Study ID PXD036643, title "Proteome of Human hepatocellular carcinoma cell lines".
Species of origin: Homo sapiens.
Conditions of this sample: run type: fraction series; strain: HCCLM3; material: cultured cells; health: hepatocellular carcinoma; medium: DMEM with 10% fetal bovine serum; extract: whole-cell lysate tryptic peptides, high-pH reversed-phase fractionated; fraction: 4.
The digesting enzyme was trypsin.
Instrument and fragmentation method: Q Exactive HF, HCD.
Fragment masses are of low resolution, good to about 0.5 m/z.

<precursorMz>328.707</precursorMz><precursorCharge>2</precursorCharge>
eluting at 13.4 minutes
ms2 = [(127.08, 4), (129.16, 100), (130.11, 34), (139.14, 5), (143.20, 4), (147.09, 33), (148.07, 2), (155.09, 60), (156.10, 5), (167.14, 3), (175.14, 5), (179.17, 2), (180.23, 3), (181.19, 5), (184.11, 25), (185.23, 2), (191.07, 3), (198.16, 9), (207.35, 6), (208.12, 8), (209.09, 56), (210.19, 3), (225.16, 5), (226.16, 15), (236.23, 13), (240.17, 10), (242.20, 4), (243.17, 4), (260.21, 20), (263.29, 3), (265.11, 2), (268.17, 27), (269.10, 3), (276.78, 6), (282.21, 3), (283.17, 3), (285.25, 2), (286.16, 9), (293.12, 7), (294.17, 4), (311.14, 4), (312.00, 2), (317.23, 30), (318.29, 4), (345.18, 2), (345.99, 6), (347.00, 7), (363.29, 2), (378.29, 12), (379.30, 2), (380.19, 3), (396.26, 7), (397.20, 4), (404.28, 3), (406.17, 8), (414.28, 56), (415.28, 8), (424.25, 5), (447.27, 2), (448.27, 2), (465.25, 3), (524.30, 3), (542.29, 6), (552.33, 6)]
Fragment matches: 129.16 [y(1)-H2O], 147.09 [y(1)], 198.16 [a(2)], 208.12 [b(2)-H2O], 209.09 [b(2)-NH3], 226.16 [b(2)], 260.21 [y(2)], 317.23 [y(3)], 380.19 [b(5)-NH3]
Interpretation: KPGGGLK
Conf.: 95%
Runners-up: none
Mods: none | Monoisotopic mass: 655.4017 Da | Share of listed intensity explained: 39% | Cleavages seen: 4 of 6 | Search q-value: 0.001 | Protein match: Inter-alpha-trypsin inhibitor heavy chain H4 (ITIH4, Q3T052) | Measured neutral mass: 655.399 Da